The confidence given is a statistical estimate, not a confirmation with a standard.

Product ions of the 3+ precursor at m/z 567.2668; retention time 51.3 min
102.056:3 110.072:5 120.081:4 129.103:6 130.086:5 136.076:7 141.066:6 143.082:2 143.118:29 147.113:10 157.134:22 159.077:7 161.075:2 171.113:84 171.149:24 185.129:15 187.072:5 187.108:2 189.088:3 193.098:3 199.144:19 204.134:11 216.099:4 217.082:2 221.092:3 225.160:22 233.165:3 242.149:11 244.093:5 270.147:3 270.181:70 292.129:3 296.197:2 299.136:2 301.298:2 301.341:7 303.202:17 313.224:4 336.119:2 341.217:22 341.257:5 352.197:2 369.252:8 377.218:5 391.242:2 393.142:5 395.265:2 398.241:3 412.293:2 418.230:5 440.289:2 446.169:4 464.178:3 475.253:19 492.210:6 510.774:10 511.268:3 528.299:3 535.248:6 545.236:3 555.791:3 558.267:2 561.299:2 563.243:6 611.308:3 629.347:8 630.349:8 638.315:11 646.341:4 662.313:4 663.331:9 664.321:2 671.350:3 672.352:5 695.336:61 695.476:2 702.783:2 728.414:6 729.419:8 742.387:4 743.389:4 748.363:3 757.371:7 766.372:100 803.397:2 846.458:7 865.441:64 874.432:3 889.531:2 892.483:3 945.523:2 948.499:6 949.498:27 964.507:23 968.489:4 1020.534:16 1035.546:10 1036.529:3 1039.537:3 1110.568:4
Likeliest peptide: GEGMSQAATICRSNFK
Estimated probability: 90%
Modified residues: none
Monoisotopic mass: 1698.7818 Da
Precursor mass error: -1.9 ppm
Share of listed intensity explained: 9%
Bonds covered: 7 of 15
Source protein: Fumarylacetoacetase (Fah, P35505)
Location: 305-320
Neutral mass: 1698.779 Da
Residues the ladder does not order: G1-E2, S5-Q6, T9-F15
Fragment ions: 147.113 is y1, 663.331 is y12^2, 159.077 is a2, 757.371 is y14^2, 129.103 is y1-H2O, 244.093 is b3, 187.072 is b2, 130.086 is y1-NH3, 120.081 is imm. F, 968.489 is y8, 1110.568 is y10, 216.099 is a3, 1039.537 is y9, 555.791 is y10^2, 511.268 is y9-H2O^2, 748.363 is y14-H2O^2, 102.056 is imm. E, 611.308 is y11-NH3^2

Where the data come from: The sample under study is from Mus musculus. Experimental condition: strain: C57BL/10J; extract: SDS lysate, MED FASP LysC and trypsin digest. Enzyme used for proteolysis: trypsin. Instrument: Q Exactive HF (fragmentation by HCD).